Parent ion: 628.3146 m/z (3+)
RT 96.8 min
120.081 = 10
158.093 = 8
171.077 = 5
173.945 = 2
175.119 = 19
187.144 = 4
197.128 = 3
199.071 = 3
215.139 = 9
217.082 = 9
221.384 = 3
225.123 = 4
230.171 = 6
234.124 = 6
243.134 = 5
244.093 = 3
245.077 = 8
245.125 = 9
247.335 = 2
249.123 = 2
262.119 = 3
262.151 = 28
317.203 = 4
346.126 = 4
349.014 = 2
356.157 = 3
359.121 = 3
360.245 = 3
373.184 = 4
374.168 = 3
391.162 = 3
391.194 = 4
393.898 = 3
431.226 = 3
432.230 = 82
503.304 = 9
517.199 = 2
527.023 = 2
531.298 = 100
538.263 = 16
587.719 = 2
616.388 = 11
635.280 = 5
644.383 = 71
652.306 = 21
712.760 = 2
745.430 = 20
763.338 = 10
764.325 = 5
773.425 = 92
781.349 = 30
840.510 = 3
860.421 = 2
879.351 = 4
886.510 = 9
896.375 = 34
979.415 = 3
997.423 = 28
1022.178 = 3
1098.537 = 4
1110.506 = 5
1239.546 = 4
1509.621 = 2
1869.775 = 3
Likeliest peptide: [+229.1629]-SDVLELTDENFESR - 99%
PTMs: a TMT 6/10/11-plex tag on the N-terminus; Molecular formula: C77[13C]4H128N19[15N]O31; Theoretical neutral mass: 1881.9159 Da; Mass error: +3.2 ppm; Intensity explained: 93%; Backbone bonds with an ion: 13 of 13; From protein: Protein disulfide-isomerase A3 (Pdia3, P27773); Neutral mass: 1881.922 Da; Order not shown by the fragments: none
Annotation:
m/z 120.081: Imm-F
m/z 158.093: y(1)-NH3
m/z 175.119: y(1)
m/z 187.144: int LT-CO
m/z 197.128: int LT-H2O
m/z 199.071: int TD-H2O
m/z 215.139: int LT
m/z 217.082: int TD
m/z 225.123: int LE-H2O
m/z 230.171: cleaved tag
m/z 234.124: int NF-CO
m/z 243.134: int LE
m/z 244.093: int EN
m/z 245.077: int DE
m/z 245.125: y(2)-NH3
m/z 262.119: int NF
m/z 262.151: y(2)
m/z 317.203: b(1)
m/z 346.126: int TDE
m/z 359.121: int DEN
m/z 373.184: y(3)-H2O
m/z 374.168: y(3)-NH3
m/z 391.162: int ENF
m/z 391.194: y(3)
m/z 432.230: b(2)
m/z 503.304: a(3)
m/z 531.298: b(3)
m/z 538.263: y(4)
m/z 616.388: a(4)
m/z 635.280: y(5)-NH3
m/z 644.383: b(4)
m/z 652.306: y(5)
m/z 745.430: a(5)
m/z 763.338: y(6)-H2O
m/z 764.325: y(6)-NH3
m/z 773.425: b(5)
m/z 781.349: y(6)
m/z 879.351: y(7)-NH3
m/z 886.510: b(6)
m/z 896.375: y(7)
m/z 979.415: y(8)-H2O
m/z 997.423: y(8)
m/z 1110.506: y(9)
m/z 1239.546: y(10)

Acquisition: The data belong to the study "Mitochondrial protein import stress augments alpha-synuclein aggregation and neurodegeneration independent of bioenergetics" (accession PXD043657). This one is from Mus musculus. The sample: material: spinal cord, Triton X-100 insoluble fraction; extract: 0.5% Triton X-100 insoluble fraction. Digestion: trypsin. The mass spectrometer used for acquisition was Orbitrap Fusion Lumos.